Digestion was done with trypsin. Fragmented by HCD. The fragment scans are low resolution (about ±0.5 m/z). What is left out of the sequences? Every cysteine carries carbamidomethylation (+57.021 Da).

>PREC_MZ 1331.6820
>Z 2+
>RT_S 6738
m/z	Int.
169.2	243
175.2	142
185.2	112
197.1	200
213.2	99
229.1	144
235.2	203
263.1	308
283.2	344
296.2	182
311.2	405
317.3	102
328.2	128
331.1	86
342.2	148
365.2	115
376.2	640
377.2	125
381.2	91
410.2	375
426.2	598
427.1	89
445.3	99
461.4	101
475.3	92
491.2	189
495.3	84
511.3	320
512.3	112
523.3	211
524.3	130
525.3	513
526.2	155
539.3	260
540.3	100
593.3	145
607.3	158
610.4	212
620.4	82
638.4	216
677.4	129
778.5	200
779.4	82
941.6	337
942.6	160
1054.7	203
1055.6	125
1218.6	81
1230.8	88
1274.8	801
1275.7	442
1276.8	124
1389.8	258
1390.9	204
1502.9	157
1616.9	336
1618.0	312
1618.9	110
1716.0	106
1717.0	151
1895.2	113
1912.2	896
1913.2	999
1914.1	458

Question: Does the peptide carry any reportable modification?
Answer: No, none to report.

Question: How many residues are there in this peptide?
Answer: Residue count: 22.

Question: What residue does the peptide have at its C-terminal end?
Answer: Arginine [R].

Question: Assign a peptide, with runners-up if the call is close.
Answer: LDFYVLPVVNIDGYIYTWTTNR
Conf.: almost certain, 99%
Close rivals: n/a

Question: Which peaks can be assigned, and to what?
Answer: 175.2: y1, 229.1: b2, 376.2: b3, 377.2: b3+i, 539.3: b4, 540.3: b4+i, 610.4: a5, 620.4: b5-18, 638.4: b5, 677.4: y5, 778.5: y6, 779.4: y6+i, 941.6: y7, 942.6: y7+i, 1054.7: y8, 1055.6: y8+i, 1274.8: y10, 1275.7: y10+i, 1389.8: y11, 1390.9: y11+i, 1502.9: y12, 1616.9: y13, 1618.0: y13+i, 1716.0: y14, 1912.2: y16, 1913.2: y16+i

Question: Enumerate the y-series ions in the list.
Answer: y1, y5, y6, y7, y8, y10, y11, y12, y13, y14 and y16.